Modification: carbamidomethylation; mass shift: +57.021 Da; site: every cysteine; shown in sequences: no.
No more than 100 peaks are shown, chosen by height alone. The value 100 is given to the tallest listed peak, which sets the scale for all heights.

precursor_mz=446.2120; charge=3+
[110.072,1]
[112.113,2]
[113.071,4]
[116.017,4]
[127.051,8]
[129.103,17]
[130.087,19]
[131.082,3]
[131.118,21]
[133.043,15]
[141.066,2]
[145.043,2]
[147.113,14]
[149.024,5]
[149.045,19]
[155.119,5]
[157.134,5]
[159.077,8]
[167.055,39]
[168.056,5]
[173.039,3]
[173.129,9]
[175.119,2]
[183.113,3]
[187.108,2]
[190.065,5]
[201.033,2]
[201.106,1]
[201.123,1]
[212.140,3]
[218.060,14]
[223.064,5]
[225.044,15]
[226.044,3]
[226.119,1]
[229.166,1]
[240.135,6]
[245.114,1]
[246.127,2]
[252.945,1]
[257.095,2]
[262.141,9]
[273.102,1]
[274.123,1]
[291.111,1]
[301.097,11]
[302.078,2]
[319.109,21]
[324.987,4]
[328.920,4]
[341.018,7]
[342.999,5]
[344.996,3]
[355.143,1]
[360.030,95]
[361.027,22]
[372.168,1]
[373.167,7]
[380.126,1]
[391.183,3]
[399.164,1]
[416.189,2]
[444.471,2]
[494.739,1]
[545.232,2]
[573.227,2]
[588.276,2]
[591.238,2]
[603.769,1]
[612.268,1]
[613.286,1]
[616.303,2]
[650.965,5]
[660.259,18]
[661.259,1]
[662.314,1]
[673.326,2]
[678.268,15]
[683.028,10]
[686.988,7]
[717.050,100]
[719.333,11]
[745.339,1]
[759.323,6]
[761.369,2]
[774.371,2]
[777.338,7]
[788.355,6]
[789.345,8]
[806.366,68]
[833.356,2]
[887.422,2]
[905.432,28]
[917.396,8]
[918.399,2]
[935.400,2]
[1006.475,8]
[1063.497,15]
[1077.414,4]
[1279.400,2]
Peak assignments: 129.10 -> y1-H2O+, 130.09 -> y1-NH3+, 133.04 -> imm. C(cam), 147.11 -> y1+, 245.11 -> y2-NH3+, 246.13 -> a2+, 262.14 -> y2+, 274.12 -> b2+, 301.10 -> int. CGT-H2O, 319.11 -> int. CGT, 391.18 -> y3+, 416.19 -> int. SGRD, 494.74 -> y9-H2O++, 612.27 -> y11++, 662.31 -> y5+, 719.33 -> y6+, 788.36 -> y7-H2O+, 789.35 -> y7-NH3+, 806.37 -> y7+, 887.42 -> y8-H2O+, 905.43 -> y8+, 1006.48 -> y9+, 1063.50 -> y10+
Peptide: ICGTVSGRDEDK
Certainty: very high, 99%
Other contenders: none
Mods: only the fixed ones
Elemental formula: C52H89N17O22S
Calculated monoisotopic mass: 1335.6089 Da
Error: +4.0 ppm
Matched intensity: 32%
Backbone bonds with an ion: 10 of 11
From protein: Flavin reductase like domain-containing protein (HMPREF9195_00691, A0AA87TFD9)
Residues: 97-108
Observed mass: 1335.614 Da

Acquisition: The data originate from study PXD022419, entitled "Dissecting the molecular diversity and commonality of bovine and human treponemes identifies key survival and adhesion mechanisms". Recorded for this sample: material: cell pellet. For digestion, trypsin was used. MS/MS acquired on Q Exactive.